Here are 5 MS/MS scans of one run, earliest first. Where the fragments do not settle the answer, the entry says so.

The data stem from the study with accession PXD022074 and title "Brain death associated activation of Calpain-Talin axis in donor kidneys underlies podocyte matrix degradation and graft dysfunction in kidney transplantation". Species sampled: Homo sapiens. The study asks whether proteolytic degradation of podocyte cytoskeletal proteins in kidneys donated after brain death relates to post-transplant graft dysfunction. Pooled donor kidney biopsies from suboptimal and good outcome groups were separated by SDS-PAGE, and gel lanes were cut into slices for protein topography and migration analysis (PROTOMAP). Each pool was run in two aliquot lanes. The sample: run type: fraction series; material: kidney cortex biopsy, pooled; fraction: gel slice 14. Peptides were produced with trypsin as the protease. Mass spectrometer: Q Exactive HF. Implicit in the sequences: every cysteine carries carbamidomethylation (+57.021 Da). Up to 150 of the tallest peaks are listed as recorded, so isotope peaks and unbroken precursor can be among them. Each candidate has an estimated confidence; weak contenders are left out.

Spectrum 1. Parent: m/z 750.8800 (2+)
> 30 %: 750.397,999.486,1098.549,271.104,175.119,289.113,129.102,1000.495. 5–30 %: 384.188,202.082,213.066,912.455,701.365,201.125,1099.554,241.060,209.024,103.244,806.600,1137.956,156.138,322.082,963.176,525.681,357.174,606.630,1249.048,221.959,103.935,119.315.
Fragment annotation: 175.119 [y1]; 912.455 [y7]; 999.486 [y8]; 1098.549 [y9]; 202.082 [b2]; 289.113 [b3]; 271.104 [b3-H2O]; 384.188 [b4-H2O]; 1000.495 [y8 13C]; 1099.554 [y9 13C]
Peptide: SNSLVSTFTMEKR with an M+1 precursor, probability 0.99
Share of listed intensity explained: 51%; Cleavages seen: 6 of 12; From protein: Pleckstrin homology domain-containing family A member 1 (PLEKHA1, Q9HB21)

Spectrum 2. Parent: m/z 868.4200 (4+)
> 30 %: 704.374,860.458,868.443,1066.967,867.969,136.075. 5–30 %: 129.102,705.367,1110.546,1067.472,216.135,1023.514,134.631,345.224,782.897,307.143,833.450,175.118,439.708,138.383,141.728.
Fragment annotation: 175.118 [y1]; 345.224 [y3]; 704.374 [y6]; 860.458 [y8]; 1023.514 [y9]; 1110.546 [y10]; 1066.967 [b21 2+]; 136.075 [Y immonium]; 1067.472 [b21 2+ 13C]
Peptide: VLM[Oxidation]ASVGAACHSDHGDQPSPVLLSYGVPFDVAR with an M+2 precursor, probability 0.55

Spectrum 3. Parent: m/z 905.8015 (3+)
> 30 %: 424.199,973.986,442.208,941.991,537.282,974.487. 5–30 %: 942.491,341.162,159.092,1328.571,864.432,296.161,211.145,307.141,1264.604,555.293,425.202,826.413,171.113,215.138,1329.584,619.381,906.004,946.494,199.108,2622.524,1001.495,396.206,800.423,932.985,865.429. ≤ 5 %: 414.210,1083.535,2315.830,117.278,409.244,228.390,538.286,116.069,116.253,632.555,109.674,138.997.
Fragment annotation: 864.432 [y7]; 1001.495 [y8]; 826.413 [y14 2+]; 973.986 [y17 2+]; 341.162 [b3]; 442.208 [b4]; 555.293 [b5]; 1264.604 [y11-CH4SO]; 941.991 [y17-CH4SO 2+]; 424.199 [b4-H2O]; 537.282 [b5-H2O]; 171.113 [internal TP-CO]; 199.108 [internal TP]; 211.145 [internal PI]; 215.138 [internal TI]; 296.161 [internal TPP]; 409.244 [internal ITPP]; 619.381 [internal PPTPII]; 159.092 [W immonium]; 425.202 [b4-H2O 13C]; 538.286 [b5-H2O 13C]; 865.429 [y7 13C]; 942.491 [y17-CH4SO 2+ 13C]; 974.487 [y17 2+ 13C]
Peptide: [Delta:H(2)C(2)]-AGWTIITPPTPIIPDDHPLWM[Oxidation]SSK, probability 0.35

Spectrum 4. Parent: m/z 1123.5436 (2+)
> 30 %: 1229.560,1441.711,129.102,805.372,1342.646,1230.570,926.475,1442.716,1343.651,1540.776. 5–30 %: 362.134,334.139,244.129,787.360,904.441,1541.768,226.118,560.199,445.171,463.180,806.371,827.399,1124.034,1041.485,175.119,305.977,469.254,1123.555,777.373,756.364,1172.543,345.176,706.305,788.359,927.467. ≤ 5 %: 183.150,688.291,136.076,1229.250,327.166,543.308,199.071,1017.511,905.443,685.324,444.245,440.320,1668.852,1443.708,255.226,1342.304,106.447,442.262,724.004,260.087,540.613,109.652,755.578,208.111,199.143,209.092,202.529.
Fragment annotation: 175.119 [y1]; 1229.560 [y11]; 1342.646 [y12]; 1441.711 [y13]; 805.372 [b8]; 904.441 [b9]; 787.360 [b8-H2O]; 777.373 [a8]; 136.076 [Y immonium]; 788.359 [b8-H2O 13C]; 806.371 [b8 13C]; 905.443 [b9 13C]; 1230.570 [y11 13C]; 1343.651 [y12 13C]; 1442.716 [y13 13C]; 1443.708 [y13 13C2]
Peptide: LEGGVAYN[Deamidated]VIPATMSASFDFR, probability 0.55

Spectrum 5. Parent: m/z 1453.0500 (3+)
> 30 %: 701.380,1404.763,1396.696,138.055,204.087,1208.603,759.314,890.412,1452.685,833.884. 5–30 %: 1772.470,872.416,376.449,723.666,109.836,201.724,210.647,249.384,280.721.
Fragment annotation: 701.380 [y6]; 1208.603 [y10]; 1396.696 [y12]; 890.412 [b9]; 759.314 [b8-H2O]; 872.416 [b9-H2O]
Peptide: DSSTSLDAIIEFLNYHNEVDIVGNIQATSPCLHPTDLQK with an M+2 precursor, probability 0.40; or DSSTSLDAIIEFLNYHN[Deamidated]EVDIVGNIQATSPCLHPTDLQK with an M+1 precursor, probability 0.05; or DSSTSLDAIIEFLN[Deamidated]YHNEVDIVGNIQATSPCLHPTDLQK with an M+1 precursor, probability 0.05; or DSSTSLDAIIEFLNYHNEVDIVGN[Deamidated]IQATSPCLHPTDLQK with an M+1 precursor, probability 0.05